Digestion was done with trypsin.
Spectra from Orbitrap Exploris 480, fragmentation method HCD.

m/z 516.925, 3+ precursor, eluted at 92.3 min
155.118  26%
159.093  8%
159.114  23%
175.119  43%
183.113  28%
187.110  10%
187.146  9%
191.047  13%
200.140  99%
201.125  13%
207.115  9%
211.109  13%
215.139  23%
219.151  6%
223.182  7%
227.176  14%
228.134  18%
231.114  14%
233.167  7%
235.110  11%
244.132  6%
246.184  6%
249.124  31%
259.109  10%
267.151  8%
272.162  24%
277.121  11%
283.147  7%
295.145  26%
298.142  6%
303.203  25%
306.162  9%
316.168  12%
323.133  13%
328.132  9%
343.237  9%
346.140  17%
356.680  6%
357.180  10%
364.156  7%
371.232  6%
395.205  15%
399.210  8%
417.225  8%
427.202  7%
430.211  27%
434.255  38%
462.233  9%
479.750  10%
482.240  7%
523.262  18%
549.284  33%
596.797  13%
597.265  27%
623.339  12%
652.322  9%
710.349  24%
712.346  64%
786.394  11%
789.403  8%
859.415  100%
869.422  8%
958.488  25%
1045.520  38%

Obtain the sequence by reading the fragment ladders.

The precursor is at m/z 516.925, its charge is 3+, and its neutral mass is 1547.753 Da.

y series (read from the C-terminus; start 19.018, water plus a proton):
y1 175.119: +156.101 = R
y2 306.162: +131.043 = M
y3 434.255: +128.093 = K
y4 549.284: +115.029 = D
y5 712.346: +163.062 = Y
y6 859.415: +147.069 = F
y7 958.488: +99.073 = V
y8 1045.520: +87.032 = S
Subtracting the last y ion from MH+: 503.24 = a gap (residues unknown)

From a start of one proton (1.007), the b ions read from the N-terminal end:
b2 228.134: +227.127 = a gap that may be A + R, or L/I + N, or Q + V (this step gives no order)
b3 357.180: +129.046 = E

Across the two ladders, b 357.180 to the complement of y 1045.520: 147.07 = F

Together the steps give [227.127]EFSVFYDKMR, with each open stretch written as its mass.

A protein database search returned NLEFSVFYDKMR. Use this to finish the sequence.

Gap 227.127 -> NL (227.127)
Calculated mass 1547.744 Da; observed 1547.753 Da.

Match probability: 99%
Peak annotations: 159.114 is internal SV-CO; 175.119 is y(1); 187.110 is internal SV; 200.140 is a(2); 207.115 is internal FS-CO; 211.109 is b(2)-NH3; 228.134 is b(2); 235.110 is internal FS; 244.132 is internal DK; 249.124 is internal EF-CO; 259.109 is internal EF-H2O; 277.121 is internal EF; 306.162 is y(2); 356.680 is y(5)²⁺; 357.180 is b(3); 417.225 is y(3)-NH3; 430.211 is y(6)²⁺; 434.255 is y(3); 479.750 is y(7)²⁺; 523.262 is y(8)²⁺; 549.284 is y(4); 596.797 is y(9)²⁺; 652.322 is y(10)-H2O²⁺; 712.346 is y(5); 859.415 is y(6); 958.488 is y(7); 1045.520 is y(8)